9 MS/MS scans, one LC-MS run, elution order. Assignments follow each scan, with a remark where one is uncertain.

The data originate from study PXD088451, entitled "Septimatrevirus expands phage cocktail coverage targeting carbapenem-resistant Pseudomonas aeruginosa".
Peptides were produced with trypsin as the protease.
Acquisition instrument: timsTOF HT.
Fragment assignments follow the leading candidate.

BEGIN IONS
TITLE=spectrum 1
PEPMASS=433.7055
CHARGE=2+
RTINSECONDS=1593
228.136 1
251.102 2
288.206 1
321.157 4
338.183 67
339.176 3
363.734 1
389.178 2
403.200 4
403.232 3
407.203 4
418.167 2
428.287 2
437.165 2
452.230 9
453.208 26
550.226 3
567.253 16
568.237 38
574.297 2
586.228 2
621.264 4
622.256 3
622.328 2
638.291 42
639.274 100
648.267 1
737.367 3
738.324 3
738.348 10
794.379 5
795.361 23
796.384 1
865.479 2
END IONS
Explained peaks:
338.183 → y2
453.208 → y3
568.237 → y4
639.274 → y5
738.348 → y6
795.361 → y7
228.136 → b3
321.157 → y2-NH3
550.226 → y4-H2O
621.264 → y5-H2O
622.256 → y5-NH3
389.178 → y7-H2O^2
Call: AGVADN[+0.9840]YR (99%)
Modifications: deamidation on N6
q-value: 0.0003

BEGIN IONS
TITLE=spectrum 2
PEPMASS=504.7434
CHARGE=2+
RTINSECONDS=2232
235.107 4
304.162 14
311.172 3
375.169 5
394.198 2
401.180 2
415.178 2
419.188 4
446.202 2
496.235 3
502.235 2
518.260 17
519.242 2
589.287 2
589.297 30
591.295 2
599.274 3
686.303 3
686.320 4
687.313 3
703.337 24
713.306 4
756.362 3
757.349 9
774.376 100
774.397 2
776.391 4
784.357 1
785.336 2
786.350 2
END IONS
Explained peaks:
304.162 → y2
419.188 → y3
518.260 → y4
589.297 → y5
703.337 → y6
774.376 → y7
235.107 → b2
401.180 → y3-H2O
686.303 → y6-NH3
756.362 → y7-H2O
757.349 → y7-NH3
687.313 → b7-H2O
496.235 → p-NH3^2
Call: SFANAVDER (99%)
Modifications: none
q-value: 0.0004
Cleavage: one end was not made by the enzyme

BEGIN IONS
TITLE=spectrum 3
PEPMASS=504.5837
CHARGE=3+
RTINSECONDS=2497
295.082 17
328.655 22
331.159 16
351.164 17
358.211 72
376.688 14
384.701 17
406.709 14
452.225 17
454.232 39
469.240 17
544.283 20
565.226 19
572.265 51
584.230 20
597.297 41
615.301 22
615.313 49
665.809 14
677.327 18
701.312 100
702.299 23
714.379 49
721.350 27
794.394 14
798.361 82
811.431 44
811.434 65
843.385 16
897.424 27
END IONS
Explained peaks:
358.211 → y3
615.313 → y5
714.379 → y6
811.431 → y7
572.265 → b5
701.312 → b6
351.164 → b6^2
798.361 → b7
897.424 → b8
469.240 → y4-NH3
597.297 → y5-H2O
794.394 → y7-NH3
454.232 → int. PVEQ
Call: FMHGVEPVEQPNK (90%)
Modifications: none
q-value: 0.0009
Cleavage: one end was not made by the enzyme

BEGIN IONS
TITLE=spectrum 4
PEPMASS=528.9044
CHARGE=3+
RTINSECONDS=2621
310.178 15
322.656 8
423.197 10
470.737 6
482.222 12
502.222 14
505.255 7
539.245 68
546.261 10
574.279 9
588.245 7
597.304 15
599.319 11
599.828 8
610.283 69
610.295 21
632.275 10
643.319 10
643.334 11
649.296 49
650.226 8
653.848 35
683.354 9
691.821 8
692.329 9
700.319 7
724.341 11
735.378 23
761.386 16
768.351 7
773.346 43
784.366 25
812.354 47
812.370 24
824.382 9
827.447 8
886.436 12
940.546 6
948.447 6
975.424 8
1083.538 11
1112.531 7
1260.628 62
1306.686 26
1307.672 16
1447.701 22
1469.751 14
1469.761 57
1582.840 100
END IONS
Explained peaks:
310.178 → y2
482.222 → y4
539.245 → y5
610.283 → y6
773.346 → y7
691.821 → y11^2
502.222 → b4
649.296 → b5
812.354 → b6
975.424 → b7
632.275 → b5-NH3
784.366 → a6
610.295 → int. NK[+57.0215]FY
Call: DSNK[+57.0215]FYYAGGDYK (70%)

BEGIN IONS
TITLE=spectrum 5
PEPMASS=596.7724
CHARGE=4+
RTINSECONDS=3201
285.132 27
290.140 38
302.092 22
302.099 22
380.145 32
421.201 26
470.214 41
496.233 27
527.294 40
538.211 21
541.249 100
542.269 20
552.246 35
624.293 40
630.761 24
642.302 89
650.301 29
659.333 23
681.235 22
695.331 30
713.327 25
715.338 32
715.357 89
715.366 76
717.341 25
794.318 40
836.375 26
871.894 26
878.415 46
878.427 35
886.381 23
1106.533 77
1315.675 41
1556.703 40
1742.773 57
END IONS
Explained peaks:
527.294 → y5
715.357 → y7
878.415 → y8
1106.533 → y10
1556.703 → y14
836.375 → y15^2
1742.773 → y16
871.894 → y16^2
285.132 → b2
470.214 → b4
541.249 → b5
642.302 → b6
713.327 → b7
624.293 → b6-H2O
695.331 → b7-H2O
630.761 → b12-H2O^2
302.099 → int. N[+0.9840]GE
380.145 → int. TYD
Call: FHGQATAN[+0.9840]GETYDLYGMTAAHK (90%)
Modifications: deamidation on N8

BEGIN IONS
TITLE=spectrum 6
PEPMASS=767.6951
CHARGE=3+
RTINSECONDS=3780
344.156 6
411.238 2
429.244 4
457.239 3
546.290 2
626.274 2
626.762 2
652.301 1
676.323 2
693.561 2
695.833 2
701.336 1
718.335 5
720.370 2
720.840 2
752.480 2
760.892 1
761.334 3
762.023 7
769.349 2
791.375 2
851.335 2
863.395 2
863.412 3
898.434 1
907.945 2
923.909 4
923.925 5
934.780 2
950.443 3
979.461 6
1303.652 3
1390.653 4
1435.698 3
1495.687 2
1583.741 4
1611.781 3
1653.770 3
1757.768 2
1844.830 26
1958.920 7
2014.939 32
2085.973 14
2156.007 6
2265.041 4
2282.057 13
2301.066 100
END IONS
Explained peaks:
863.412 → y9
950.443 → y10
718.335 → y14^2
1844.830 → y17
979.461 → y18^2
2014.939 → y19
2085.973 → y20
344.156 → b5
457.239 → b6
676.323 → b13^2
1495.687 → b15
429.244 → a6
762.023 → p-NH3^3
2301.066 → p
Call: SGAAGIDFFK[+57.0215]QGDSGSAADDLSK (35%)

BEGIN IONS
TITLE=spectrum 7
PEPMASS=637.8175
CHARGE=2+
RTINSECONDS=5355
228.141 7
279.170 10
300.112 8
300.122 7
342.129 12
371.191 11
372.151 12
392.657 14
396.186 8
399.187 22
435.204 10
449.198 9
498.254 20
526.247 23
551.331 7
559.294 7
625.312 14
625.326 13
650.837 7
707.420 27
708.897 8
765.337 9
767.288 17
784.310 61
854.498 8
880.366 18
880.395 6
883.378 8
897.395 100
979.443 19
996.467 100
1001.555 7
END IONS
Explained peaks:
279.170 → y2
372.151 → b3
784.310 → b7
897.395 → b8
996.467 → b9
767.288 → b7-NH3
880.366 → b8-NH3
979.443 → b9-NH3
342.129 → int. PED
526.247 → int. PEDAL
Call: NQEPEDALVLF (80%)

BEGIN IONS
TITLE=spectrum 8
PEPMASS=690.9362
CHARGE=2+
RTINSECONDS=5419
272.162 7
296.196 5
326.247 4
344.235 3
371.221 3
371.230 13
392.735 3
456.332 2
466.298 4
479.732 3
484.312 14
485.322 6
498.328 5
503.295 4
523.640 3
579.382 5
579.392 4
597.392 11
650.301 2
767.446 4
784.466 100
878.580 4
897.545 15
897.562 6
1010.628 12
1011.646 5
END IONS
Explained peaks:
503.295 → y5
784.466 → y8
392.735 → y8^2
897.545 → y9
1010.628 → y10
272.162 → b3
371.230 → b4
484.312 → b5
597.392 → b6
878.580 → b9
767.446 → y8-NH3
466.298 → b5-H2O
579.382 → b6-H2O
Call: SLAVLLPALGVTAR (90%)
Modifications: none
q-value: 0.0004
Cleavage: one end was not made by the enzyme

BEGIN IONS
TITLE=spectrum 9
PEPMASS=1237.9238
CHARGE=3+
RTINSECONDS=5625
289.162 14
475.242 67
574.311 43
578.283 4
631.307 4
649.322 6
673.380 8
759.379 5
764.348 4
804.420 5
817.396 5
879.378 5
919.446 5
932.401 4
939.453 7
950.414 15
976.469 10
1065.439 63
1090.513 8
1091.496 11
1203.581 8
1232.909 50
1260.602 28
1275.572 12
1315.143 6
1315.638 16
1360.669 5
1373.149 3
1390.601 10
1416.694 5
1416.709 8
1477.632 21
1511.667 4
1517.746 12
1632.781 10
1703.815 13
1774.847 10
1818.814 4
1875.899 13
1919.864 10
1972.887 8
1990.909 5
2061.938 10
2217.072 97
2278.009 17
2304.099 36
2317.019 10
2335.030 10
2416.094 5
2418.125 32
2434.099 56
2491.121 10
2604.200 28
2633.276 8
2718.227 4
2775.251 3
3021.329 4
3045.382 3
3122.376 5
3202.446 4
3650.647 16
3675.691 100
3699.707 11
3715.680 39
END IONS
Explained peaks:
1511.667 → y24^2
2418.125 → b21
1275.572 → y10-H2O
Call: AGGYVQLEC[+57.0215]PPHVVEYKDFDIQPEYRGDWDK via the M+1 peak (40%); or HQGRGAPC[+57.0215]GESFWHWALGADGGHGHAQPPFRSSR via the M+1 peak (15%)
The fragments do not clearly separate these candidates.